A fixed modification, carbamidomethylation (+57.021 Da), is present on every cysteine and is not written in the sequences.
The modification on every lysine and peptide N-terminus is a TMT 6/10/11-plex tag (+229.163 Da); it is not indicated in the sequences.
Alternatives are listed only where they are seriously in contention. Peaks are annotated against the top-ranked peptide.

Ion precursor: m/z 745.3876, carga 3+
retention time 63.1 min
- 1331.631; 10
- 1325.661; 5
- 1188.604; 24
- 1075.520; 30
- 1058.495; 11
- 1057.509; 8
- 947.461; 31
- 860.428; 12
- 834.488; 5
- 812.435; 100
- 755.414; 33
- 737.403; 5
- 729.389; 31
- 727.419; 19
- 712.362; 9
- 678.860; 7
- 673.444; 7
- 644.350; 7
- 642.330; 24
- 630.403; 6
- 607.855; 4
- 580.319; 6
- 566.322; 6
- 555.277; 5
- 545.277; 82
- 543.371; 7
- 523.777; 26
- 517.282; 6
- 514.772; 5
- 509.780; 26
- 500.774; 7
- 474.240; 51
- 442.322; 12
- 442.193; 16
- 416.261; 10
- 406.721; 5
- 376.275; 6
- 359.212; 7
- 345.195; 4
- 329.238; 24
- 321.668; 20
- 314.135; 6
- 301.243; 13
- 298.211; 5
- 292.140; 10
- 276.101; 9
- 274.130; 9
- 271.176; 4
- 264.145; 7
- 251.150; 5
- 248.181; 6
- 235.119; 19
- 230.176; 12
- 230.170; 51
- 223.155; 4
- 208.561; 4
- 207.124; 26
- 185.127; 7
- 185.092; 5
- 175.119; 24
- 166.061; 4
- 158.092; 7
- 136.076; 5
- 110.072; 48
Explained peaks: imm. H (110.072), y1-NH3 (158.092), y1 (175.119), int. PS (185.092), int. PH-CO (207.124), int. HL-CO (223.155), intact tag (230.170), int. PH (235.119), int. HL (251.150), y2-NH3 (271.176), int. GPH (292.140), int. PSE (314.135), b1 (359.212), y3 (416.261), int. PSEQ (442.193), b2 (474.240), b8-H2O(2+) (514.772), a3 (517.282), b8(2+) (523.777), b3 (545.277), int. PSEQI (555.277), b9(2+) (580.319), b4 (642.330), b10(2+) (644.350), b11-H2O(2+) (678.860), y6-NH3 (712.362), a5 (727.419), y6 (729.389), b5-H2O (737.403), b5 (755.414), b6 (812.435), y7 (860.428), y8 (947.461), y9-H2O (1057.509), y9-NH3 (1058.495), y9 (1075.520), y10 (1188.604), y11 (1325.661)
Interpretation: EDAPIGPHLQSMPSEQIR, probability 0.99
Modifications: only the fixed ones; Chemical formula: C93[13C]4H157N26[15N]O31S; Precursor error: +2.0 ppm; Cleavages seen: 14 of 17; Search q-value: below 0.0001; Source protein: Eukaryotic translation initiation factor 3 subunit A (EIF3A, Q14152); Protein positions: 503-520; Organism: Homo sapiens; Order not shown by the fragments: P13-E15, Q16-I17

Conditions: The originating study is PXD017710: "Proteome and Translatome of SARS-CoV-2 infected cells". The sample was prepared from Homo sapiens. The sample: run type: fraction series; material: cells; fraction: 4. Proteins were cut into peptides with trypsin. Acquisition details: instrument Q Exactive HF, fragmentation HCD.